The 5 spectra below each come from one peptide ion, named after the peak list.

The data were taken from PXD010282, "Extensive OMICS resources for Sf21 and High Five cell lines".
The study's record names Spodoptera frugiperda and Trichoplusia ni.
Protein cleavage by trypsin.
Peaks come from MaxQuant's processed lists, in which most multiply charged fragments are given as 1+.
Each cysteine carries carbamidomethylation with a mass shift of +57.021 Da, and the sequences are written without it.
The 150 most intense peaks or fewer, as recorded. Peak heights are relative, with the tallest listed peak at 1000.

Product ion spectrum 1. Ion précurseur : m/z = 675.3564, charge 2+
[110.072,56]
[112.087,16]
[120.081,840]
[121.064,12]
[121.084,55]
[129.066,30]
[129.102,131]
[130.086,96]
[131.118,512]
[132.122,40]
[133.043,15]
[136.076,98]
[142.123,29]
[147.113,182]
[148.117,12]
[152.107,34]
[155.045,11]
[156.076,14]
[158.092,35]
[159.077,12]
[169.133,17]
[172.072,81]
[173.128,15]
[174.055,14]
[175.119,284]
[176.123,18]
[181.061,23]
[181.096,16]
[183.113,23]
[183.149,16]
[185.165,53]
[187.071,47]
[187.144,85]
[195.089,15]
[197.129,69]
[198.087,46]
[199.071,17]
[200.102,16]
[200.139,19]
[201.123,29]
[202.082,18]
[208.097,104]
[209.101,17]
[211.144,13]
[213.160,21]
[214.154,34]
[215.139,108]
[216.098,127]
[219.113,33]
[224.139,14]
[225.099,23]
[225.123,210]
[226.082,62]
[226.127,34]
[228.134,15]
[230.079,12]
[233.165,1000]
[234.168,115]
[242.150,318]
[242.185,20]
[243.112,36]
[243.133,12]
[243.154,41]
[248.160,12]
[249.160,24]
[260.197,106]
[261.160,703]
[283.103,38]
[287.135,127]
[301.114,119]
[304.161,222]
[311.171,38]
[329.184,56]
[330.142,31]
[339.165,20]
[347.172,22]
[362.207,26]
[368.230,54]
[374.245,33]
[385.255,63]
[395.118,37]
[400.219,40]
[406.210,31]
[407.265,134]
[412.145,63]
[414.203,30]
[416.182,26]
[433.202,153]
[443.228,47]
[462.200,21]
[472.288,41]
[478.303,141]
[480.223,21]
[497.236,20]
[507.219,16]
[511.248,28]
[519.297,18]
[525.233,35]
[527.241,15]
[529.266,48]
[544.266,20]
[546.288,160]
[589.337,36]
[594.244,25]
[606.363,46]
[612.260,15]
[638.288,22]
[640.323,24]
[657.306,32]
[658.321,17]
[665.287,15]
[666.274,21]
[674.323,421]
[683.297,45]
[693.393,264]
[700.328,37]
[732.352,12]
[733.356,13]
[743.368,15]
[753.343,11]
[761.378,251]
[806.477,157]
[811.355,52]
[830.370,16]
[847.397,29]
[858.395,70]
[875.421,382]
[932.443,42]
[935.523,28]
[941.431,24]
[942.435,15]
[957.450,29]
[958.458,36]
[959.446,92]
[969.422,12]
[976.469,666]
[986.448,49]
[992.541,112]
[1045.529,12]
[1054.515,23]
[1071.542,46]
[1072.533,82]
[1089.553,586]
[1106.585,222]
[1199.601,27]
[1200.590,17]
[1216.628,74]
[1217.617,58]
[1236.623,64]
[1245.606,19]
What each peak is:
ion	m/z
a2	233.165
F immonium	120.081
b2	261.160
y8	976.469
y9	1089.553
y7	875.421
int(QL)	242.150
y1	175.119
y6	761.378
y2	304.161
int(LE-H2O)	225.123
y4	546.288
y3	433.202
y2-NH3	287.135
int(TN)	216.098
a2+i	234.168
int(LT)	215.139
y8-NH3	959.446
int(LT-CO)	187.144
y9-NH3	1072.533
y7-NH3	858.395
int(LT-H2O)	197.129
y10	1236.623
int(LTN)	329.184
F immonium+i	121.084
y4-NH3	529.266
int(NSQL)	443.228
y9-H2O	1071.542
int(TN-H2O)	198.087
int(LTN-H2O)	311.171
b5	589.337
y8-H2O	958.458
y1-NH3	158.092
int(QL-CO)	214.154
int(LE-H2O)+i	226.127
b3	374.245
int(NSQ)	330.142
int(FLT)	362.207
y3-NH3	416.182
y8-NH3^2	480.223
int(NS)	202.082
y1+i	176.123
R-NH3 immonium	112.087
y6-H2O	743.368
int(LE)	243.133
Possible peptides:
#1 LFLTNSQLEER [0.99]
Modifications: none
Precursor error: -0.3 ppm
Backbone bonds with an ion: 9 of 10
Observed mass: 1348.698 Da

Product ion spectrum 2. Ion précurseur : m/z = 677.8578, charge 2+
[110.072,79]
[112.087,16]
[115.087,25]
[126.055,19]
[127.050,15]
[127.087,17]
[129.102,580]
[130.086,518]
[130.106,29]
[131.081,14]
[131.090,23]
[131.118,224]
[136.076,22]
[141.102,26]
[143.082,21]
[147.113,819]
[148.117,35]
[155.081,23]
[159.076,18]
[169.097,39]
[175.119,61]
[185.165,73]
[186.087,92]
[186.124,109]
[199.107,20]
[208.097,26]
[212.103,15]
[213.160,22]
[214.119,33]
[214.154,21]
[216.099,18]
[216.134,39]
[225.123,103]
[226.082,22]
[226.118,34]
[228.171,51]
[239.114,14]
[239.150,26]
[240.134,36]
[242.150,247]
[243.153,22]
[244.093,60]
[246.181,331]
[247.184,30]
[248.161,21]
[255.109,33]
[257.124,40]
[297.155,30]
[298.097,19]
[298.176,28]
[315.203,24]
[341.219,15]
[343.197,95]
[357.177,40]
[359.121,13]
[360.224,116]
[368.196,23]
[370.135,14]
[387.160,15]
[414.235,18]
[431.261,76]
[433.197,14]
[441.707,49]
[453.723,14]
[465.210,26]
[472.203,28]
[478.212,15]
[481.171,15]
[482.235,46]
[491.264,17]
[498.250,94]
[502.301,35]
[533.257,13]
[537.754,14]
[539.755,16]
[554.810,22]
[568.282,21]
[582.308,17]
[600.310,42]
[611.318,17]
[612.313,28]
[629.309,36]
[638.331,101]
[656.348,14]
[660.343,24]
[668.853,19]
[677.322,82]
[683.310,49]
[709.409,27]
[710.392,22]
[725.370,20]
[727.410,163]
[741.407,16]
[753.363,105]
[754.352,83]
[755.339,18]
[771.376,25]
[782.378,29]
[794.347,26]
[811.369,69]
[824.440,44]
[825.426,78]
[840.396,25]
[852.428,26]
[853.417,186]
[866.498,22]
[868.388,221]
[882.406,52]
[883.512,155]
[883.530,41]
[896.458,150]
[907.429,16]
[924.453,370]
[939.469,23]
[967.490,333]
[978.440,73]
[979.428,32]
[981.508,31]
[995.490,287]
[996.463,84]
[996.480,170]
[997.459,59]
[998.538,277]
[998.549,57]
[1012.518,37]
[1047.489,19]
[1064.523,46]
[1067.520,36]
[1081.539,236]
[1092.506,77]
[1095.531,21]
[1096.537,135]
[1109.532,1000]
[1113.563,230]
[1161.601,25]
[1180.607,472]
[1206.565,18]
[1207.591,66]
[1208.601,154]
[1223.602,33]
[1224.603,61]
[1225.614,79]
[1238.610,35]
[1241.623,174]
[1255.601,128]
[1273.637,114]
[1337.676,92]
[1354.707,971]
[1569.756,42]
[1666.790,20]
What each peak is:
ion	m/z
b11	1109.532
parent	1354.707
y1	147.113
y1-H2O	129.102
y1-NH3	130.086
a12	1180.607
b9	924.453
a10	967.490
y2	246.181
b10	995.490
y10	998.538
b2	242.150
a11	1081.539
y11	1113.563
b8	853.417
y12	1241.623
y8	727.410
y9	883.512
b12	1208.601
a9	896.458
y11-NH3	1096.537
y3	360.224
int(NV-CO)	186.124
b2-NH3	225.123
y3-NH3	343.197
b10^2	498.250
int(AN)	186.087
y12-NH3+i	1225.614
a8	825.426
b11-NH3	1092.506
y4	431.261
y12-NH3	1224.603
int(QD)	244.093
y2-H2O	228.171
int(PGAAAN)	482.235
b3	357.177
int(AAN)	257.124
y1+i	148.117
y5	502.301
int(PGA)	226.118
int(NV)	214.119
y12-H2O	1223.602
y10-NH3	981.508
int(PGAA)	297.155
y2+i	247.184
b7	782.378
y1-H2O+i	130.106
y12-H2O^2	612.313
b4	472.203
int(AA-CO)	115.087
int(PG)	155.081
int(PGAAA)	368.196
y1-NH3+i	131.090
b2+i	243.153
a2	214.154
int(AA)	143.082
parent-H2O^2	668.853
int(QD-CO)	216.099
y4-NH3	414.235
y10-NH3^2	491.264
int(PG-CO)	127.087
b9-NH3	907.429
R-NH3 immonium	112.087
int(DDR)	387.160
b9-H2O^2	453.723
int(QDD)	359.121
Possible peptides:
#1 IQDDRPGAAANVK [0.99]
Modifications: none
Precursor error: +0.7 ppm
Backbone bonds with an ion: 11 of 12
Observed mass: 1353.701 Da

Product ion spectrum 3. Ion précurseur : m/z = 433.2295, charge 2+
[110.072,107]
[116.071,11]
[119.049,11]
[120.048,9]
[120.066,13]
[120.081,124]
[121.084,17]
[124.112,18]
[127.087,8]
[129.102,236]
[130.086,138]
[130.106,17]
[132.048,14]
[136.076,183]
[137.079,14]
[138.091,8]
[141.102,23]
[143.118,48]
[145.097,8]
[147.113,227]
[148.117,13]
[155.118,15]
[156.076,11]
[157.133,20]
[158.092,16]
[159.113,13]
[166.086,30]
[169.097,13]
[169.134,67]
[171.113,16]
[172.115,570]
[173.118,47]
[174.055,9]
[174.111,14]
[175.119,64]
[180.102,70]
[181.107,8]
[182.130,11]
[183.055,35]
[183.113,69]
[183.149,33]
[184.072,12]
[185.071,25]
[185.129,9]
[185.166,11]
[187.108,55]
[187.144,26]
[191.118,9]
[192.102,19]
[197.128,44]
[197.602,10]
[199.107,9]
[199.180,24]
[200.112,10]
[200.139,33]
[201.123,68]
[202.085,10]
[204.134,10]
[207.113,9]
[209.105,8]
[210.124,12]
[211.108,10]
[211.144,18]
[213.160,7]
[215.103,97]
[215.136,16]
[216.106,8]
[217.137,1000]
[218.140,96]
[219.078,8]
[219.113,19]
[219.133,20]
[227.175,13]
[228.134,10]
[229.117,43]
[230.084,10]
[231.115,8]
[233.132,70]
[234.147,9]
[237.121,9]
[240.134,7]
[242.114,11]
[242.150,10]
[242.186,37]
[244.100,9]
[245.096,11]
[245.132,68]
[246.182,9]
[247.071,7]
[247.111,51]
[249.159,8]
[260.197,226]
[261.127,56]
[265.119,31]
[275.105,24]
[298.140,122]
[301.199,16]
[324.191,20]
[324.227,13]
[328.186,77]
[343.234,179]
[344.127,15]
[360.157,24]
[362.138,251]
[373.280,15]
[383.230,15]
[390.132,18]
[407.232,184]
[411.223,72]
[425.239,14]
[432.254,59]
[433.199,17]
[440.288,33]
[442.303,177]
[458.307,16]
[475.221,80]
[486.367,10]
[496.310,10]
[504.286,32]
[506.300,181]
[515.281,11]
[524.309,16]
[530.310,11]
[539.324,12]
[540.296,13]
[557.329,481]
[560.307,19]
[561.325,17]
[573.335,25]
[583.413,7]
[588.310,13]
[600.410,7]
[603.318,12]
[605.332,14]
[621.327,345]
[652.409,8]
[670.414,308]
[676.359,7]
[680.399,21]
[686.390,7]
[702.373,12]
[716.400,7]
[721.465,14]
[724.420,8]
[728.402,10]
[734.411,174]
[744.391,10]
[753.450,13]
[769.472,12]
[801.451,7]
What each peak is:
ion	m/z
a2	217.137
y5-CH4SO	557.329
y5	621.327
y6-CH4SO	670.414
int(DVM(ox))	362.138
y1-H2O	129.102
y1	147.113
y2	260.197
y3	407.232
y4	506.300
y3-CH4SO	343.234
y4-CH4SO	442.303
y6	734.411
y1-NH3	130.086
a2+i	218.140
int(LDVM(ox))	475.221
int(LDV)	328.186
b2	245.132
y2-H2O	242.186
b3	360.157
y1-H2O+i	130.106
y1+i	148.117
y5-H2O	603.318
y6-H2O	716.400
Possible peptides:
#1 MLDVM(ox)LK [0.99]
Modifications: oxidation on M5
Precursor error: -0.5 ppm
Backbone bonds with an ion: 6 of 6
Observed mass: 864.444 Da

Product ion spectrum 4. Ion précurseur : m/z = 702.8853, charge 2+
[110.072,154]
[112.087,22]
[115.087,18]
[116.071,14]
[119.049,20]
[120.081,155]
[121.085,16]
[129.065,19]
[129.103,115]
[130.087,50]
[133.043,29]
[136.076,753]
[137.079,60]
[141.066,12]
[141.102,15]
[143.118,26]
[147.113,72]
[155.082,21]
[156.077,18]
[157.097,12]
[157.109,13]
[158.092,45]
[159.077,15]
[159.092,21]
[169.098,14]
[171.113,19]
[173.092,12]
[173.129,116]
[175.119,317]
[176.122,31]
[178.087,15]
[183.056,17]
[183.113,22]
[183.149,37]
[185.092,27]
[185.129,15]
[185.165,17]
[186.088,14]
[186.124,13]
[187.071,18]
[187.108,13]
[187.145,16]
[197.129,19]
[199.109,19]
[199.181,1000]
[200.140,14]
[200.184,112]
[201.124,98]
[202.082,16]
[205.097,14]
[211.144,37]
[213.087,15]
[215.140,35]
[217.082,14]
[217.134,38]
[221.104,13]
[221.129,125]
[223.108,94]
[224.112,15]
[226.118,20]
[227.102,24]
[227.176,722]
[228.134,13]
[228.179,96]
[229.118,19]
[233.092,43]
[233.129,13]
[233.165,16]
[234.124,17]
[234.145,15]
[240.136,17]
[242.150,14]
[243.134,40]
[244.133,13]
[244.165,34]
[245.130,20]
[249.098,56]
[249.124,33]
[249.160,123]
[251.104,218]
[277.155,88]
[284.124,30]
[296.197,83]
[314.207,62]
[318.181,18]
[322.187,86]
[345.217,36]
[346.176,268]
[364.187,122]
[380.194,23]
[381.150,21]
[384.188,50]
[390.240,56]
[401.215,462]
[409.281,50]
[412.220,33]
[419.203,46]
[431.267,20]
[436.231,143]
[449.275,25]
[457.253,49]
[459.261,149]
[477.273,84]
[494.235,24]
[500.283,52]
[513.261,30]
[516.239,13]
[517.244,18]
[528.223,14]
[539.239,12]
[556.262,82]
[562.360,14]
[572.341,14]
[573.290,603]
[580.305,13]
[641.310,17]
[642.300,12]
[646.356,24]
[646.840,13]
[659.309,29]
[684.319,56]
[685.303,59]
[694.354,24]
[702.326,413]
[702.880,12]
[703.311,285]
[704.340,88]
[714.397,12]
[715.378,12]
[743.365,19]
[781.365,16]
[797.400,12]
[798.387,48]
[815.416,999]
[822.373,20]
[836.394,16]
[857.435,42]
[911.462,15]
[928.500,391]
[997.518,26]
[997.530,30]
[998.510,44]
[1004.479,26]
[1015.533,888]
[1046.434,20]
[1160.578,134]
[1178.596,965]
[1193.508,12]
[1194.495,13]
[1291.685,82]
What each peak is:
ion	m/z
a2	199.181
y6	815.416
y9	1178.596
y8	1015.533
Y immonium	136.076
b2	227.176
y4	573.290
y7	928.500
y1	175.119
int(LYS-H2O)	346.176
int(YS)	251.104
F immonium	120.081
H immonium	110.072
b4-H2O	459.261
y3	436.231
y9-H2O	1160.578
int(LY-CO)	249.160
int(LYS)	364.187
int(SI-CO)	173.129
a2+i	200.184
int(SI)	201.124
b2+i	228.179
int(YS-CO)	223.108
int(LY)	277.155
y2	322.187
b4	477.273
int(SIL-H2O)	296.197
y4-NH3	556.262
y10	1291.685
int(SIL)	314.207
Y immonium+i	137.079
y5-NH3	685.303
y5-H2O	684.319
b3	390.240
y6-NH3	798.387
y3-NH3	419.203
y1-NH3	158.092
y8-NH3	998.510
int(YS-H2O)	233.092
int(LE)	243.134
int(LE-CO)	215.140
y1+i	176.122
y8-H2O	997.518
a4	449.275
int(LEHN)	494.235
int(LEH)	380.194
int(SI-H2O)	183.113
R-NH3 immonium	112.087
int(EHN)	381.150
F immonium+i	121.085
int(YS-CO)+i	224.112
b5-H2O	572.341
int(EHNF)	528.223
y1-H2O	157.109
y6-H2O	797.400
Possible peptides:
#1 ILYSILEHNFR [0.99]
Modifications: none
Precursor error: -0.1 ppm
Backbone bonds with an ion: 9 of 10
Observed mass: 1403.756 Da

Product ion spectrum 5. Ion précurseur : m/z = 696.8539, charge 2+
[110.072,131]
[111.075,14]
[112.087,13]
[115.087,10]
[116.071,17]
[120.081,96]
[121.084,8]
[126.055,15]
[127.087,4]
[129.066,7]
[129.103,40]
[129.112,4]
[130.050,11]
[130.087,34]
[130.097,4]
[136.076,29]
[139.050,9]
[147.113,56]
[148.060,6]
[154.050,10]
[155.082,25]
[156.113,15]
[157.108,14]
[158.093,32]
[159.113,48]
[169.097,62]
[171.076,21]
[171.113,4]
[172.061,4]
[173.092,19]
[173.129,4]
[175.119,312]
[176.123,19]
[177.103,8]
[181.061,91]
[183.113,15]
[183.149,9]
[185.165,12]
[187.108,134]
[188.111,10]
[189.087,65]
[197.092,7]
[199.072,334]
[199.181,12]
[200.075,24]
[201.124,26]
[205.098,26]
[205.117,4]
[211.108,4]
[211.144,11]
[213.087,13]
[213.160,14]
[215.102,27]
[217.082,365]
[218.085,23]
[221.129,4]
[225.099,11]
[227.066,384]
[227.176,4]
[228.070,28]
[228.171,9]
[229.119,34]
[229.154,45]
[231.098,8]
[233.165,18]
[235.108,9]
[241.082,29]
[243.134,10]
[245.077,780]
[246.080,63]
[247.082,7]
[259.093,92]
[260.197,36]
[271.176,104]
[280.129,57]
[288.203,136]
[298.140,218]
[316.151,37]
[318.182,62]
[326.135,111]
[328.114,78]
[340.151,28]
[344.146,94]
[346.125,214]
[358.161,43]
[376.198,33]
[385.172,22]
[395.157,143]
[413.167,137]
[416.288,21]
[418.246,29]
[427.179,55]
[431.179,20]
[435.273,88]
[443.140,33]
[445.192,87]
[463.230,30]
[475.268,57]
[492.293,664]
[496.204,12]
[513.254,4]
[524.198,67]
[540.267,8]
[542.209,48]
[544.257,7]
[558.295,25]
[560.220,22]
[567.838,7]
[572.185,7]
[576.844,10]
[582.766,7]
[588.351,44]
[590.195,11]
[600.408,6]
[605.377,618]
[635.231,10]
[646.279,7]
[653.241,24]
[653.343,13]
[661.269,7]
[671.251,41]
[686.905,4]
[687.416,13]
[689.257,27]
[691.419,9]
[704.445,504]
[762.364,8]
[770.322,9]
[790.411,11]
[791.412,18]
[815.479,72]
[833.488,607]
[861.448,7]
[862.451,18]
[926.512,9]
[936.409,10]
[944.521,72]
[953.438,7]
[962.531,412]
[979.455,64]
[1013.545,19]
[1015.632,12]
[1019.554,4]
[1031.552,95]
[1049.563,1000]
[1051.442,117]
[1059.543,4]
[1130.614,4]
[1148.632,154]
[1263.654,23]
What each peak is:
ion	m/z
y9	1049.563
b2	245.077
y4	492.293
y5	605.377
y7	833.488
y6	704.445
y8	962.531
b2-H2O	227.066
a2	217.082
y1	175.119
int(SEE)	346.125
y10	1148.632
b4-H2O	413.167
y2	288.203
int(VS)	187.108
b3-H2O	326.135
y2-NH3	271.176
F immonium	120.081
y9-H2O	1031.552
b3	344.146
int(EE)	259.093
y3	435.273
int(VSEE)	445.192
int(SEE-H2O)	328.114
y8-H2O	944.521
y7-H2O	815.479
b2+i	246.080
int(VS-H2O)	169.097
int(LGF)	318.182
y4-NH3	475.268
b5-H2O	542.209
int(VS-CO)	159.113
y5-NH3	588.351
int(EEV)	358.161
b6-H2O	671.251
a3	316.151
int(EV)	229.119
y1-NH3	158.093
y3-NH3	418.246
int(EE-H2O)	241.082
int(EEV-H2O)	340.151
b2-H2O+i	228.070
int(DV)	215.102
b6	689.257
int(GF)	205.098
int(EV-CO)	201.124
a2+i	218.085
y11	1263.654
b5	560.220
b4	431.179
y1+i	176.123
y1-H2O	157.108
int(VL)	213.160
y6-NH3	687.416
R-NH3 immonium	112.087
int(VL-CO)	185.165
int(VS)+i	188.111
b7-H2O	770.322
int(GF-CO)	177.103
F immonium+i	121.084
int(EE-CO)	231.098
a6	661.269
b2+2i	247.082
R immonium	129.112
int(LG)	171.113
y10-H2O	1130.614
int(EV-H2O)	211.108
Possible peptides:
#1 EDVSEEVLGFLR [0.99]
Modifications: none
Precursor error: -0.0 ppm
Backbone bonds with an ion: 11 of 11
Observed mass: 1391.693 Da